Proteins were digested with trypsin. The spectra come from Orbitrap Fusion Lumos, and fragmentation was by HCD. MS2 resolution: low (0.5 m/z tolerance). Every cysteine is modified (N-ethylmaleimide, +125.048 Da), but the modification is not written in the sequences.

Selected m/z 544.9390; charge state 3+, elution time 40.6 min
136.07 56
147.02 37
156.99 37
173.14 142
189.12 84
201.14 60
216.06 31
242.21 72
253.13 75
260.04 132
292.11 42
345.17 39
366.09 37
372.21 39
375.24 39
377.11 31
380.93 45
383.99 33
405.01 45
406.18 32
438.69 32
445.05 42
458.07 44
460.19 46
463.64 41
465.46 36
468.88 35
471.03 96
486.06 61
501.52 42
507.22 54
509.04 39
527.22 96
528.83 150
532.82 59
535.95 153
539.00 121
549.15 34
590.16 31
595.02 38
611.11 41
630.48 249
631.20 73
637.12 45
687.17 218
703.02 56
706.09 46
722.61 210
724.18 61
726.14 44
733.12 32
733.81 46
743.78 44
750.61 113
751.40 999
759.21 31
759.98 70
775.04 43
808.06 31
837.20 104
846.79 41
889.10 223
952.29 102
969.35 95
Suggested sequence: MGALYQGHGEEISLK, 99%
Chemical formula: C71H113N19O23S; Monoisotopic mass: 1631.7977 Da; Precursor mass error: -1.6 ppm; Intensity explained: 49%; Measured neutral mass: 1631.795 Da; Order taken from the database: A3-L4, G7-G9, I12-L14
Identified fragments:
136.07	immonium Y
147.02	y1
189.12	b2
260.04	y2 or b3
458.07	b9++
460.19	y4
535.95	b5
539.00	precursor-H2O+++
549.15	y10++
630.48	y11++
687.17	b13++ or y12++
722.61	y13++
743.78	b14++
751.40	y14++
952.29	y9-NH3
969.35	y9